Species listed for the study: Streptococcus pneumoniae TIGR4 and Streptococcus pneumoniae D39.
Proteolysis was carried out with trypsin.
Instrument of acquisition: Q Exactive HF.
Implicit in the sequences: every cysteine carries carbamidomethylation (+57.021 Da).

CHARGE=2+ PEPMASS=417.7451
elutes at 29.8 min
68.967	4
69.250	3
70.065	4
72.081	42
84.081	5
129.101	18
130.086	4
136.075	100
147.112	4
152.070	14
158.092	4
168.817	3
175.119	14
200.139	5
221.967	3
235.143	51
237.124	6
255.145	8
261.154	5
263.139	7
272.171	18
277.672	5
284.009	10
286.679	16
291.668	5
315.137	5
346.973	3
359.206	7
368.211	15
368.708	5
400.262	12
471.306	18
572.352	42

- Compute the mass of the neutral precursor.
  It is 833.476 Da, since (m/z − 1.00728) × 2 gives that value.

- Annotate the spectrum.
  {"immonium P": 70.065, "immonium V": 72.081, "immonium K-NH3": 84.081, "immonium Y": 136.075, "y1-NH3": 158.092, "y1": 175.119, "int(AK)": 200.139, "a2": 235.143, "y2-NH3": 255.145, "b2": 263.139, "y2": 272.171, "y5-H2O++": 277.672, "y5++": 286.679, "y6-H2O++": 359.206, "y6++": 368.211, "y4": 471.306, "y5": 572.352}

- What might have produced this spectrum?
  1. VYTAKPR	0.99

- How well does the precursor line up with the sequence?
  The m/z should be 417.7452 in theory, so the error is -0.3 ppm.

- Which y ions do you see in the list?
  y1, y2, y4, y5 and y6.